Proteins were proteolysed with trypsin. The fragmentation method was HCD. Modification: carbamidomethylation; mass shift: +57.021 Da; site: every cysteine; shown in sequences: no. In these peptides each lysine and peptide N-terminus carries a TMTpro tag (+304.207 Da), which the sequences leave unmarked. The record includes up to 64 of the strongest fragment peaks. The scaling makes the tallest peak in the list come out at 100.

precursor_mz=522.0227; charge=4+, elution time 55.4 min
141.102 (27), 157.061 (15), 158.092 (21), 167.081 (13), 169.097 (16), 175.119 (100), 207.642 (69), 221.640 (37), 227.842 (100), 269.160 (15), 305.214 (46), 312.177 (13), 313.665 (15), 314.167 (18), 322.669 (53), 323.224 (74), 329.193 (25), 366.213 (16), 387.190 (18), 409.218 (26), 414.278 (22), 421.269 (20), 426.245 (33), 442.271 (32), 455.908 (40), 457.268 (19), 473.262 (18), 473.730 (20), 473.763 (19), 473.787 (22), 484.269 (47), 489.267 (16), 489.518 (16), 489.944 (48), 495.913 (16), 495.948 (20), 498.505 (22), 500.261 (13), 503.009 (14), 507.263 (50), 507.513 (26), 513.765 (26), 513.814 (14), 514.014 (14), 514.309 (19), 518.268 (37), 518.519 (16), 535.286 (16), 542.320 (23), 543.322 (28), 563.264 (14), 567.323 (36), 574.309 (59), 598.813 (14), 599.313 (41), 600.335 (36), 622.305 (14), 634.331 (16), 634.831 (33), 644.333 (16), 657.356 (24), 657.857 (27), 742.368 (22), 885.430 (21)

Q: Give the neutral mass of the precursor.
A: That works out to 2084.062 Da: (m/z − 1.00728) × 4.

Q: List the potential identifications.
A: HSDENDGGQPHKR [0.99]

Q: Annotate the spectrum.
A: 175.119 = y1 | 421.269 = y4^2 | 513.814 = y6^2 | 542.320 = y7^2 | 442.271 = b1 | 221.640 = b1^2 | 644.333 = b3 | 322.669 = b3^2 | 387.190 = b4^2 | 158.092 = y1-NH3 | 313.665 = b3-H2O^2 | 414.278 = a1 | 305.214 = whole tag

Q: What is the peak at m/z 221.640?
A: The ion at m/z 221.640 is b1^2, corresponding to the first residue (H), charge 2+.

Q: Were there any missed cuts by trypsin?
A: Cleavage was missed after K12, for a total of 1.